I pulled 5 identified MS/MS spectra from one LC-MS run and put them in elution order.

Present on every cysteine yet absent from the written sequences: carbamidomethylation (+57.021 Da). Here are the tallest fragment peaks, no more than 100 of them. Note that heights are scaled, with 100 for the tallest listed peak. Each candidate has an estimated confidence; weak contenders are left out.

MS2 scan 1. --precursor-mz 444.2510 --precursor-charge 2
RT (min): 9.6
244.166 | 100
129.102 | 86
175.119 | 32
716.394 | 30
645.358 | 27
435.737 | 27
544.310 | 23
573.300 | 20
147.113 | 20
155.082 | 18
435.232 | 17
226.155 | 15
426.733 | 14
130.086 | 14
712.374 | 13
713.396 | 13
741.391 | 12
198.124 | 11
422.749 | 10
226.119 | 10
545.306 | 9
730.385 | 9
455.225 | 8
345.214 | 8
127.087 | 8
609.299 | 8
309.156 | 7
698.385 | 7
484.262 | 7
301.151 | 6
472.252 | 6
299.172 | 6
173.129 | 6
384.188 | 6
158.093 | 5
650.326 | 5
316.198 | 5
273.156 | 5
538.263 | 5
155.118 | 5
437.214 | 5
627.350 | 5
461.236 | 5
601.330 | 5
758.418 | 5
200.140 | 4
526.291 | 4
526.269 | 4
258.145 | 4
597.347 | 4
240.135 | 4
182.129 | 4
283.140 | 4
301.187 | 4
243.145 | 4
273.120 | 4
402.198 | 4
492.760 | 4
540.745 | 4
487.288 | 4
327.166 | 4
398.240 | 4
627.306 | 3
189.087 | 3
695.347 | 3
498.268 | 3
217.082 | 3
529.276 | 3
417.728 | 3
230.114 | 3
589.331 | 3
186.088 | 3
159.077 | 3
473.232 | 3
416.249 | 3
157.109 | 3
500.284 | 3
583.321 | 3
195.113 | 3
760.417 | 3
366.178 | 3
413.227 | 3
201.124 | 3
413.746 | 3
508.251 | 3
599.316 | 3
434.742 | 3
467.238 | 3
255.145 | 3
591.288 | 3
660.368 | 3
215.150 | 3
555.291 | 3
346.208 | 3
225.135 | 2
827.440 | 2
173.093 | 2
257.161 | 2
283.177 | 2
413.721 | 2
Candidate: (+43.01)-KATGAATPK
Assignment confidence: 0.99
Calculated monoisotopic mass: 886.4872 Da
Intensity explained: 57%
Matched peaks: 147.113 [y_1+ +K], 244.166 [y_2+ +P], 345.214 [y_3+ +T], 416.249 [y_4+ +A], 487.288 [y_5+ +A], 544.310 [y_6+ +G], 645.358 [y_7+ +T], 716.394 [y_8+ +A], 243.145 [b_2+ +(+43.01)-KA], 472.252 [b_5+ +TGA], 741.391 [b_8+ +ATP], 129.102 [y_1-H2O+], 130.086 [y_1-NH3+], 226.155 [y_2-H2O+], 398.240 [y_4-H2O+], 627.350 [y_7-H2O+], 698.385 [y_8-H2O+], 225.135 [b_2-H2O+], 226.119 [b_2-NH3+], 327.166 [b_3-NH3+], 384.188 [b_4-NH3+], 455.225 [b_5-NH3+], 627.306 [b_7-NH3+], 215.150 [a_2+], 316.198 [a_3+], 713.396 [a_8+], 435.737 [precursor-NH3++], 155.082 [AT-H2O internal], 159.077 [TG internal], 173.093 [AT internal], 230.114 [ATG internal], 301.151 [ATGA internal]

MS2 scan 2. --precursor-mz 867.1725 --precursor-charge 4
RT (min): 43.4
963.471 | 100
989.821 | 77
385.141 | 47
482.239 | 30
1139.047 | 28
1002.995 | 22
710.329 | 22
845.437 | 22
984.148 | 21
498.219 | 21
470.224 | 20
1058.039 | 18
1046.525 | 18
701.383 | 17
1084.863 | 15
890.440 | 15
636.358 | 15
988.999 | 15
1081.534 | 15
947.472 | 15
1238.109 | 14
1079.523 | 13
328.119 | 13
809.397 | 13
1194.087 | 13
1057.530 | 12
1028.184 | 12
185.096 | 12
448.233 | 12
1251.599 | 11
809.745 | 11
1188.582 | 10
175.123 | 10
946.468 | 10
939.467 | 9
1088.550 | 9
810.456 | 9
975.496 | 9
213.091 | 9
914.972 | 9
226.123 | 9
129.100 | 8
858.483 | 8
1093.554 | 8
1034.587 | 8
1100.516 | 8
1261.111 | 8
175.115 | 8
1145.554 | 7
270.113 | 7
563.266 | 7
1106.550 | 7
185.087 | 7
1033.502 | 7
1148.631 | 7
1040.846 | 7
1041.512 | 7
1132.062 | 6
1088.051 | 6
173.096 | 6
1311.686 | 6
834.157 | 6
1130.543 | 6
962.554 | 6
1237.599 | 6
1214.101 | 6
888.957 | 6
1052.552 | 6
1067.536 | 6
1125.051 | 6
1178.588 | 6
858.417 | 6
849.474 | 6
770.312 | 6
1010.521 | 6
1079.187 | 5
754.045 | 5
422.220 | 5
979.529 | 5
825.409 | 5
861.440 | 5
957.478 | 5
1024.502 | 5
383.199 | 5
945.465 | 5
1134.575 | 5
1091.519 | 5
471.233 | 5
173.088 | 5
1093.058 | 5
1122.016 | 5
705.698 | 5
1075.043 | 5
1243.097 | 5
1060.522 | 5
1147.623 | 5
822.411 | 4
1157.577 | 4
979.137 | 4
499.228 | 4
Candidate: DPDGLPCNLRKPCNRPSGLEPQPGVFDCLR picked at isotope +1
Assignment confidence: 0.90
Calculated monoisotopic mass: 3463.6547 Da
Intensity explained: 37%
Matched peaks: 448.233 [y_3+ +CLR], 563.266 [y_4+ +D], 710.329 [y_5+ +F], 809.397 [y_6+ +V], 963.471 [y_8+ +PG], 482.239 [y_8++], 1091.519 [y_9+ +Q], 1188.582 [y_10+ +P], 957.478 [y_24+++], 989.821 [y_25+++ +P], 1046.525 [y_27+++ +GL], 1084.863 [y_28+++ +D], 498.219 [b_5+], 1139.047 [b_20++], 1251.599 [b_22++ +PQ], 945.465 [y_8-H2O+], 1130.543 [b_20-NH3++], 1243.097 [b_22-NH3++], 470.224 [a_5+], 946.468 [y_8-H2O+ M+1]

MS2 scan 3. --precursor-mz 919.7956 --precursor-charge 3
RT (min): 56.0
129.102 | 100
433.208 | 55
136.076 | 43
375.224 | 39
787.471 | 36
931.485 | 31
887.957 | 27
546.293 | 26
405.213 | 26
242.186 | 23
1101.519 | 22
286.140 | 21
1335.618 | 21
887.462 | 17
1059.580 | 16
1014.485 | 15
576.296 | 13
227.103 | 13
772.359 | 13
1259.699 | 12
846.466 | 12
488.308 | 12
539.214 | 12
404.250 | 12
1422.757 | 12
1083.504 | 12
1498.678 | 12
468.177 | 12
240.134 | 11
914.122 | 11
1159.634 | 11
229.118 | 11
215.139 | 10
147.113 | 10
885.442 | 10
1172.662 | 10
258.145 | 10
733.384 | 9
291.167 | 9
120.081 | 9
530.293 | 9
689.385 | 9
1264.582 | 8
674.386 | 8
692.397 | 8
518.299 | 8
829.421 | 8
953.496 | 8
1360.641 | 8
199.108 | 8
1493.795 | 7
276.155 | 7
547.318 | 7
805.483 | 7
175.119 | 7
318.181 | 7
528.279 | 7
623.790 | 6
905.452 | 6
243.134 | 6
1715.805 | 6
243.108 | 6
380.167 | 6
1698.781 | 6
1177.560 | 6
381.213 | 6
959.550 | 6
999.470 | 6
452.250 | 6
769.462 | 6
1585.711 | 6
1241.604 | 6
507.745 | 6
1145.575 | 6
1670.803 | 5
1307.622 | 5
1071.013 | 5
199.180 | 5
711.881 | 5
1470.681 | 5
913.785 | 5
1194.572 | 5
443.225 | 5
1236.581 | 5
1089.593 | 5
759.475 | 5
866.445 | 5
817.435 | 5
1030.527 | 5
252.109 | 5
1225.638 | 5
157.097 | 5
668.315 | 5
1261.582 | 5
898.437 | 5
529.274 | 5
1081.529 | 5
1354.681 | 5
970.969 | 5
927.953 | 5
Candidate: (+43.01)-IDTRNELESYAYSLKNQIGDKEK
Assignment confidence: 0.99
Calculated monoisotopic mass: 2756.3617 Da
Intensity explained: 52%
Matched peaks: 147.113 [y_1+ +K], 276.155 [y_2+ +E], 404.250 [y_3+ +K], 576.296 [y_5+ +GD], 689.385 [y_6+ +I], 817.435 [y_7+ +Q], 931.485 [y_8+ +N], 1059.580 [y_9+ +K], 530.293 [y_9++], 1172.662 [y_10+ +L], 1259.699 [y_11+ +S], 1422.757 [y_12+ +Y], 711.881 [y_12++], 1493.795 [y_13+ +A], 829.421 [y_21+++], 157.097 [b_1+ +(+43.01)-I], 529.274 [b_4+ +DTR], 772.359 [b_6+ +NE], 885.442 [b_7+ +L], 443.225 [b_7++], 1014.485 [b_8+ +E], 507.745 [b_8++], 1101.519 [b_9+ +S], 1264.582 [b_10+ +Y], 1335.618 [b_11+ +A], 668.315 [b_11++], 1498.678 [b_12+ +Y], 1585.711 [b_13+ +S], 1698.781 [b_14+ +L], 970.969 [b_16++ +KN], 1177.560 [b_20++], 1241.604 [b_21++ +K], 258.145 [y_2-H2O+], 1083.504 [b_9-H2O+], 623.790 [b_10-H2O++], 129.102 [a_1+], 1236.581 [a_10+], 1307.622 [a_11+], 1470.681 [a_12+], 1670.803 [a_14+], 913.785 [precursor-H2O+++], 914.122 [precursor-NH3+++], 215.139 [EL-CO internal], 242.186 [LK internal], 243.108 [NQ internal], 243.134 [EL internal], 286.140 [IGD internal], 136.076 [Imm-Y]

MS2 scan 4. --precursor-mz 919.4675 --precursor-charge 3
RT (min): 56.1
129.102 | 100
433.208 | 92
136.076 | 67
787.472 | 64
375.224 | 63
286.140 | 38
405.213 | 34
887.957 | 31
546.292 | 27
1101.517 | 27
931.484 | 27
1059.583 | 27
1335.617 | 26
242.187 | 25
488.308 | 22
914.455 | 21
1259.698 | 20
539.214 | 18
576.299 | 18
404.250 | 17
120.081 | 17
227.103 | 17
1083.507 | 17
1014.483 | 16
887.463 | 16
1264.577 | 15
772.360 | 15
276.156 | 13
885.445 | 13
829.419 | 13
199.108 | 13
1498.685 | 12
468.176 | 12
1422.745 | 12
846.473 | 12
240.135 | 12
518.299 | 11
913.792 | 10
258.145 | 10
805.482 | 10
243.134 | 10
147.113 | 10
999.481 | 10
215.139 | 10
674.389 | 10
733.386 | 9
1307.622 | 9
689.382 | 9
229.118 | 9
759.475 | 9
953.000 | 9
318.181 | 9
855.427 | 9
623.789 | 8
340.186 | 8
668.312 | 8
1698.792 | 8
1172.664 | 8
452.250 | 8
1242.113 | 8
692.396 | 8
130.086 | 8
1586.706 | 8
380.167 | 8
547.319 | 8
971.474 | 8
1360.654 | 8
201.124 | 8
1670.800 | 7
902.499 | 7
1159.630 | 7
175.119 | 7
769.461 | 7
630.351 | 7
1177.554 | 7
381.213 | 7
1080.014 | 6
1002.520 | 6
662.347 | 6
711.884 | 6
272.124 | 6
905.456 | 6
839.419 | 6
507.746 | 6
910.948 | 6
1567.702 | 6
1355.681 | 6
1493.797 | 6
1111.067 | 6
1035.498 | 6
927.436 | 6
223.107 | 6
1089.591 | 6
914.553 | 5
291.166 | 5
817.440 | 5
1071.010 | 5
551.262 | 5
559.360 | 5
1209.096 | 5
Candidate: (+42.01)-IDTRNELESYAYSLKNQIGDKEK
Assignment confidence: 0.99
Calculated monoisotopic mass: 2755.3665 Da
Intensity explained: 32%
Matched peaks: 147.113 [y_1+ +K], 276.156 [y_2+ +E], 404.250 [y_3+ +K], 576.299 [y_5+ +GD], 689.382 [y_6+ +I], 817.440 [y_7+ +Q], 931.484 [y_8+ +N], 1059.583 [y_9+ +K], 1172.664 [y_10+ +L], 1259.698 [y_11+ +S], 630.351 [y_11++], 711.884 [y_12++ +Y], 1493.797 [y_13+ +A], 829.419 [y_21+++], 129.102 [y_1-H2O+], 130.086 [y_1-NH3+], 258.145 [y_2-H2O+], 914.455 [y_8-NH3+], 623.789 [b_10-NH3++], 1567.702 [b_13-NH3+], 243.134 [a_2+], 913.792 [precursor-NH3+++], 286.140 [IGD internal], 136.076 [Imm-Y]

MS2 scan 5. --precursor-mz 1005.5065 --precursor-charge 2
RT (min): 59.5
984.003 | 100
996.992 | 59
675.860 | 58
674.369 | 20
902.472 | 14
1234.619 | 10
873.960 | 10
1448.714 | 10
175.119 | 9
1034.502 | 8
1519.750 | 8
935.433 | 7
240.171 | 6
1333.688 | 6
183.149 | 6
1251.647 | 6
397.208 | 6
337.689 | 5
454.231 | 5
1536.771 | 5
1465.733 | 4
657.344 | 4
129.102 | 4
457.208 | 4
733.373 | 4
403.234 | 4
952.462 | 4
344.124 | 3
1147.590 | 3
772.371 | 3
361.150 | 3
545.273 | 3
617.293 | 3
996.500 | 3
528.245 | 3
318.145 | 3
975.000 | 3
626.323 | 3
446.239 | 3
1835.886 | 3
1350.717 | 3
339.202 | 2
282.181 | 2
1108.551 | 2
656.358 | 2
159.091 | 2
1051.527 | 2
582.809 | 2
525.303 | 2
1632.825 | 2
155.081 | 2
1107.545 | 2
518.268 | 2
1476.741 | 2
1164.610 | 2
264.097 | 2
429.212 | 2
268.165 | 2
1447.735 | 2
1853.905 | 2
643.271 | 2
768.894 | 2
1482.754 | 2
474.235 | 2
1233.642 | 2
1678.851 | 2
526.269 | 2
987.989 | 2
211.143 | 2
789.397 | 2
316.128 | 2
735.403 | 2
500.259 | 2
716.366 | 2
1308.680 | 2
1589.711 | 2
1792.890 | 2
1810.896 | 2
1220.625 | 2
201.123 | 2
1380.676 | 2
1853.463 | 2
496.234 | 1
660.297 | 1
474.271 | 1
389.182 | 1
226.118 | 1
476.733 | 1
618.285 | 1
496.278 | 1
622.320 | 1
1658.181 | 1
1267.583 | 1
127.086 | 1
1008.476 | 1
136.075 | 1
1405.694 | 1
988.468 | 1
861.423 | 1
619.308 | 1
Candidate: (+43.01)-YGPIADVSIVYDQQSRR
Assignment confidence: 0.99
Calculated monoisotopic mass: 2008.9967 Da
Intensity explained: 62%
Matched peaks: 175.119 [y_1+ +R], 674.369 [y_5+], 789.397 [y_6+ +D], 952.462 [y_7+ +Y], 1051.527 [y_8+ +V], 526.269 [y_8++], 1164.610 [y_9+ +I], 582.809 [y_9++], 1251.647 [y_10+ +S], 626.323 [y_10++], 1350.717 [y_11+ +V], 675.860 [y_11++], 1465.733 [y_12+ +D], 733.373 [y_12++], 1536.771 [y_13+ +A], 768.894 [y_13++], 873.960 [y_15++ +PI], 902.472 [y_16++ +G], 264.097 [b_2+ +(+43.01)-YG], 361.150 [b_3+ +P], 474.235 [b_4+ +I], 545.273 [b_5+ +A], 660.297 [b_6+ +D], 1835.886 [b_16+], 656.358 [y_5-H2O+], 657.344 [y_5-NH3+], 772.371 [y_6-NH3+], 935.433 [y_7-NH3+], 1034.502 [y_8-NH3+], 1147.590 [y_9-NH3+], 1233.642 [y_10-H2O+], 1234.619 [y_10-NH3+], 1333.688 [y_11-NH3+], 1447.735 [y_12-H2O+], 1448.714 [y_12-NH3+], 1519.750 [y_13-NH3+], 1632.825 [y_14-NH3+], 446.239 [a_4+], 996.500 [precursor-H2O++], 996.992 [precursor-NH3++], 127.086 [GP-CO internal], 155.081 [GP internal], 183.149 [PI-CO internal], 201.123 [SI internal], 211.143 [PI internal], 268.165 [GPI internal], 282.181 [PIA internal], 339.202 [GPIA internal], 397.208 [PIAD internal], 496.278 [PIADV internal], 500.259 [QQSR internal], 136.075 [Imm-Y]

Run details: The sample was sourced from Homo sapiens. Sample conditions: clinical group: histologically normal; time: adult; material: natural killer cells; extract: basic reversed-phase peptide fractionation; method: basic reversed-phase fractionation, LTQ Orbitrap Elite; fraction: 03. The protease used was trypsin. Dissociation method: HCD.